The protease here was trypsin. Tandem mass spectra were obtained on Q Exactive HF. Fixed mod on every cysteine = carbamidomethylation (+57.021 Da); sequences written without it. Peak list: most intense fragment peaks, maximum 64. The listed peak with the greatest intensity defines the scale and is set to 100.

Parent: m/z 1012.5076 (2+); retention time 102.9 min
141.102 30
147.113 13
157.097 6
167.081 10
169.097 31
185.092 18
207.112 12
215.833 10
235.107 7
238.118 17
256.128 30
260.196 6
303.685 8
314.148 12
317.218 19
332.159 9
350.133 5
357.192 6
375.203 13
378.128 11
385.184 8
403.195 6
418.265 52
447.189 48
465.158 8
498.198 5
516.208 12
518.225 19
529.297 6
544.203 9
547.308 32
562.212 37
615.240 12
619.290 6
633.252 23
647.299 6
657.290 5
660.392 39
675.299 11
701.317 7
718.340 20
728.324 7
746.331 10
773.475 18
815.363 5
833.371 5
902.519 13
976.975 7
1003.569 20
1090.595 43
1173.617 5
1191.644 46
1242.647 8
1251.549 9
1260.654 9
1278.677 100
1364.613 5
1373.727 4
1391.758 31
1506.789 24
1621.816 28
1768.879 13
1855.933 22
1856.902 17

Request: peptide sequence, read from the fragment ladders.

A precursor at m/z 1012.5076 with charge 2+ means a neutral mass of 2023.001 Da.

y ions: C-terminus first, starting mass water plus a proton (19.018):
y1 147.113: +128.095 = K
y2 260.196: +113.083 = L/I
y3 317.218: +57.022 = G
y4 418.265: +101.047 = T
y5 547.308: +129.043 = E
y6 660.392: +113.084 = L/I
y7 773.475: +113.083 = L/I
y8 902.519: +129.044 = E
y9 1003.569: +101.050 = T
y10 1090.595: +87.026 = S
y11 1191.644: +101.049 = T
y12 1278.677: +87.033 = S
y13 1391.758: +113.081 = L/I
y14 1506.789: +115.031 = D
y15 1621.816: +115.027 = D
y16 1768.879: +147.063 = F
MH+ minus the last y ion: 255.13 = an unresolved gap

With a proton (1.007) as the starting point, the b ladder from the N-terminus reads:
b2 169.097: +168.090 = a mass that would fit A + P
b3 256.128: +87.031 = S
b4 403.195: +147.067 = F
b5 518.225: +115.030 = D
b6 633.252: +115.027 = D
b7 746.331: +113.079 = L/I
b8 833.371: +87.040 = S
b? 1364.613: +531.242 = an unresolved gap

So far the sequence reads <168.090>SFDDLSTSTELLETGLK, with masses in place of the unread parts. I and L are not distinguished.

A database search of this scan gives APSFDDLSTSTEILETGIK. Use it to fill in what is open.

AP weighs 168.090, for the gap of 168.090.
The peptide's calculated mass is 2023.000 Da.

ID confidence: 99%
Assigned peaks:
141.102: a2+
147.113: y1+
157.097: PS-CO internal
167.081: PS-H2O internal
169.097: b2+
185.092: PS internal
207.112: SF-CO internal
235.107: SF internal
238.118: b3-H2O+
256.128: b3+
260.196: y2+
314.148: PSF-H2O internal
317.218: y3+
332.159: PSF internal
350.133: SFD internal
375.203: a4+
378.128: FDD internal
385.184: b4-H2O+
403.195: b4+
418.265: y4+
447.189: PSFD internal
465.158: SFDD internal
518.225: b5+
529.297: y5-H2O+
547.308: y5+
562.212: PSFDD internal
615.240: b6-H2O+
633.252: b6+
660.392: y6+
675.299: PSFDDL internal
718.340: a7+
728.324: b7-H2O+
746.331: b7+
773.475: y7+
815.363: b8-H2O+
833.371: b8+
902.519: y8+
1003.569: y9+
1090.595: y10+
1191.644: y11+
1260.654: y12-H2O+
1278.677: y12+
1364.613: b13+
1391.758: y13+
1506.789: y14+
1621.816: y15+
1768.879: y16+